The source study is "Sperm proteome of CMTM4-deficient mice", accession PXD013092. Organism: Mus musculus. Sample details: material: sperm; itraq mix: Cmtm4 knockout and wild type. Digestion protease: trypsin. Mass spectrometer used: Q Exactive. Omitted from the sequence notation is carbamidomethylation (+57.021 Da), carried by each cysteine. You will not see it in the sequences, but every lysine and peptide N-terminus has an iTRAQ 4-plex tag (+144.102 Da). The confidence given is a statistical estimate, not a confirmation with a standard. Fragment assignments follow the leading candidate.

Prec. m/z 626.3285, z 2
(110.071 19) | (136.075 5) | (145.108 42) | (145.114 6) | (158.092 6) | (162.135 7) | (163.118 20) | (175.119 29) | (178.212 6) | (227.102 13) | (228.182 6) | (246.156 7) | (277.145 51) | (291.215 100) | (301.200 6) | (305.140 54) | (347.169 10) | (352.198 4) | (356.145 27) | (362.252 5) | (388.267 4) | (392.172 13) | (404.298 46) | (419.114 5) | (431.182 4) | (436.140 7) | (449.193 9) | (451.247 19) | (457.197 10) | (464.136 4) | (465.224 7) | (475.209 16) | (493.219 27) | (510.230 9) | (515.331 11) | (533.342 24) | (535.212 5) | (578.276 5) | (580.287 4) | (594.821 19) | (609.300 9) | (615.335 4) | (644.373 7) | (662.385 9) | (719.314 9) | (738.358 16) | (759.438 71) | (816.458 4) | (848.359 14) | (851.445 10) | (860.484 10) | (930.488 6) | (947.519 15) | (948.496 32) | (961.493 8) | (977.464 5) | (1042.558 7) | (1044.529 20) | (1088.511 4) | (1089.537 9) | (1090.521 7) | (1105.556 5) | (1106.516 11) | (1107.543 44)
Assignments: 291.215 = y1, 404.298 = y2, 533.342 = y3, 662.385 = y4, 759.438 = y5, 860.484 = y6, 947.519 = y7, 305.140 = b1, 392.172 = b2, 493.219 = b3, 719.314 = b5, 848.359 = b6, 515.331 = y3-H2O, 644.373 = y4-H2O, 930.488 = y7-NH3, 475.209 = b3-H2O, 277.145 = a1, 465.224 = a3, 227.102 = internal PE, 356.145 = internal PEE, 145.108 = tag ion
Rank 1: CSTPEEIK
Assignment confidence: firm, 99%
Modified residues: only the fixed ones
Elemental formula: C47[13C]6H90N12[15N]2O18S
Theoretical neutral mass: 1250.6420 Da
Share of listed intensity explained: 57%
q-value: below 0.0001
From protein: Destrin (Dstn, Q9R0P5)
Species: Mus musculus
Observed mass: 1250.642 Da
Order not fixed by the main ion series: none